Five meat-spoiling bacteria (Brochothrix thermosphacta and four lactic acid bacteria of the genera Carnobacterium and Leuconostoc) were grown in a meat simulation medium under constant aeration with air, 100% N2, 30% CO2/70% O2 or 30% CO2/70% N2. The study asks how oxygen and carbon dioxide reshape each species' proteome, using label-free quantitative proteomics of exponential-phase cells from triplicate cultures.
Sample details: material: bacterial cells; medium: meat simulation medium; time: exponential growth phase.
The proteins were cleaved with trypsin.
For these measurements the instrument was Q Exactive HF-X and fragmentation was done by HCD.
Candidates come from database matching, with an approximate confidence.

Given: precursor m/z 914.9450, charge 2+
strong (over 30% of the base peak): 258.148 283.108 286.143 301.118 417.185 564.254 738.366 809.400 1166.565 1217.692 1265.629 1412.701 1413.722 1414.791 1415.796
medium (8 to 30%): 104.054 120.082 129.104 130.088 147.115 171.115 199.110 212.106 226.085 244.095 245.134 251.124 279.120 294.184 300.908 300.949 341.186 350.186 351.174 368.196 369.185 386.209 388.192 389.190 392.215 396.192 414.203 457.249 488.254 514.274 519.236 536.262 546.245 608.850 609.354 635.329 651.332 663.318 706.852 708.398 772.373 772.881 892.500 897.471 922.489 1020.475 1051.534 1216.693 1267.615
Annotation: imm M (104.05); imm F (120.08); y1-18 (129.10); y1-17 (130.09); y1 (147.12); internal GL (171.12); internal LM (245.13); internal MF-28 (251.12); a3 (258.15); internal MF (279.12); b3 (286.14); y2 (294.18); a4 (389.19); b4 (417.19); y3 (457.25); y4 (514.27); a5 (536.26); b5-18 (546.25); b5 (564.25); a6 (635.33); y5 (651.33); b6 (663.32); y12^2 (706.85); y6 (738.37); y13^2 (772.37); y13^2 M+1 (772.88); y7 (809.40); y8 (922.49); b9 (1020.48); y9 (1051.53); y10 (1166.57); y11 (1265.63); y12 (1412.70)
Peptide candidates:
#1 N[+0.9840]GLMFVDELASHGYFK (98%)
Chemical formula: C84H121N19O25S
Theoretical neutral mass: 1827.8502 Da
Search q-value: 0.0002